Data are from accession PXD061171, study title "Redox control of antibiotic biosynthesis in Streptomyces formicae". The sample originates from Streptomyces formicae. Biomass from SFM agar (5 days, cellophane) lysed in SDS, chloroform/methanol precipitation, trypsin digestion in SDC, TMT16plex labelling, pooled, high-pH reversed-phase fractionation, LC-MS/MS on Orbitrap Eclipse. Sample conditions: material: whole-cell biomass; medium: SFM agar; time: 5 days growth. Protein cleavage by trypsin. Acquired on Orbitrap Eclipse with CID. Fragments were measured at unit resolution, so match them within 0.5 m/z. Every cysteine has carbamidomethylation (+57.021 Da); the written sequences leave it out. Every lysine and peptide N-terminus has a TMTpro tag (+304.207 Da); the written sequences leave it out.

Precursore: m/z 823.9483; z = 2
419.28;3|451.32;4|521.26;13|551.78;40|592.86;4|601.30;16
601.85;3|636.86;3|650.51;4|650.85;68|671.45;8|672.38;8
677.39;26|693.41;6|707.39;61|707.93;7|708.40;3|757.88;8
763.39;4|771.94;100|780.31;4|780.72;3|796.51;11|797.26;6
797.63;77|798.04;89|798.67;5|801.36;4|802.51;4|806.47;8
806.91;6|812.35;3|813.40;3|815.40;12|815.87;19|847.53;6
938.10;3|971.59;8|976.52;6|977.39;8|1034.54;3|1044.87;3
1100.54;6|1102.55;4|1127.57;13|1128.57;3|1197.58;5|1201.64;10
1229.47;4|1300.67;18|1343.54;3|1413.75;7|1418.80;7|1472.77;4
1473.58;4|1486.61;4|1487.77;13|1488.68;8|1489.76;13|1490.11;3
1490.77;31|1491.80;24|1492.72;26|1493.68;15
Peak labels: 419.28 = b1, 451.32 = y1, 671.45 = y3, 677.39 = b3, 815.87 = precursor-NH3(2+), 847.53 = b5, 976.52 = b6
Proposed sequence: NEEGLEGYK
Confidence: probable, 90%
Calculated monoisotopic mass: 1645.8808 Da
Error: +0.7 ppm
Protein's organism: Streptomyces formicae
Order not shown by the fragments: G4-L5, G7-Y8